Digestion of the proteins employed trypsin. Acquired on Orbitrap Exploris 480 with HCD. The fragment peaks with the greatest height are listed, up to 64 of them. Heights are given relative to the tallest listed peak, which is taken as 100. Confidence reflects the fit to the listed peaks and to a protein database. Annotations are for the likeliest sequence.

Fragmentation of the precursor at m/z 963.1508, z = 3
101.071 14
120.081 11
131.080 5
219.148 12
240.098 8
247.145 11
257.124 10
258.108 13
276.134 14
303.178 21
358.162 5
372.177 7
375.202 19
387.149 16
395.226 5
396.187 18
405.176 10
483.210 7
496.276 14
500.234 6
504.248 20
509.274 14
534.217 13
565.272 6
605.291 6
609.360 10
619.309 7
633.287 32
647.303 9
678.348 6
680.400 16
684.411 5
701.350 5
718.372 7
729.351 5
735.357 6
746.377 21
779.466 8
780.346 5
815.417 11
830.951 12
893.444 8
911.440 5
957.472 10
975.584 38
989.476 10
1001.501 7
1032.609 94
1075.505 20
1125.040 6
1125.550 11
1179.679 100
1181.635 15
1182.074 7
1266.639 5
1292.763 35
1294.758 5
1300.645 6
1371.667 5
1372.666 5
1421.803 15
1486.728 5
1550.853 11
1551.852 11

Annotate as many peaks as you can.
303.178 = y2 +QR; 565.272 = y4 +FD; 678.348 = y5 +L; 815.417 = y6 +H; 1001.501 = y7 +W; 1300.645 = y10 +GEI; 1371.667 = y11 +A; 1486.728 = y12 +D; 911.440 = y15++ +TYA; 989.476 = y17++ +GV; 1075.505 = y19++ +GN[+0.9840]; 1125.040 = y20++ +V; 1266.639 = y23++ +GLL; 257.124 = b2 +QQ; 735.357 = y12-NH3++; 240.098 = b2-NH3; 396.187 = b4-NH3; 509.274 = b5-NH3; 101.071 = a1; 957.472 = precursor-NH3+++; 258.108 = int(ADA); 504.248 = int(LFDQ); 120.081 = immonium F; 1125.550 = y20++ M+1; 1372.666 = y11 M+1

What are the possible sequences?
{"QQVGLLVGN[+0.9840]GVTYADAGEIWHLFDQR": "good"}

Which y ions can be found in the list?
y2, y4, y5, y6, y7, y10, y11, y12, y15, y17, y19, y20 and y23.